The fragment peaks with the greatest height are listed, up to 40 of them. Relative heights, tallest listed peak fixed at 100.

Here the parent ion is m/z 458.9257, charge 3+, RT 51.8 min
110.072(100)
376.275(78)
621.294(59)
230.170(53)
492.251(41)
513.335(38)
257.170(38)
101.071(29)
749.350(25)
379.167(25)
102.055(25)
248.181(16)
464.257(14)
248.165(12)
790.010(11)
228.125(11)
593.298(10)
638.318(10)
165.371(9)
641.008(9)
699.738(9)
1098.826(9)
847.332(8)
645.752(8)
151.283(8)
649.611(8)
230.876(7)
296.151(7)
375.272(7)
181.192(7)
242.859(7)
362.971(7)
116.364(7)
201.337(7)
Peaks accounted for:
imm Q	101.071
imm E	102.055
imm H	110.072
intact tag	230.170
y2 2+	257.170
y1	376.275
b1	379.167
a2	464.257
b2	492.251
y2	513.335
a3	593.298
b3	621.294
b4	749.350
Possible peptides: {"(tmt)-C(mmts)IEQLHK(tmt)": "very strong"}
Mods: a TMT 6/10/11-plex tag on the N-terminus, methylthio (MMTS) blocking on C1 and a TMT 6/10/11-plex tag on K7 | Elemental formula: C54[13C]8H105N13[15N]2O15S2 | Precursor mass error: -0.9 ppm | Share of listed intensity explained: 74% | Backbone bonds with an ion: 6 of 6 | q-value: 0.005 | Protein match: Family with sequence similarity 114 member A1 (FAM114A1, A0A5F9DEH3) | Protein's organism: Oryctolagus cuniculus | Residues the ladder does not order: none

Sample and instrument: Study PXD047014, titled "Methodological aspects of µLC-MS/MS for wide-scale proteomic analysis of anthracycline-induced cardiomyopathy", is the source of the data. The sample material stems from Oryctolagus cuniculus. Conditions of this sample: strain: New Zealand White; material: left ventricular myocardium; tmt channels: daunorubicin-treated and saline control, 3 animals each. enzyme=trypsin. Measured on Q Exactive (HCD).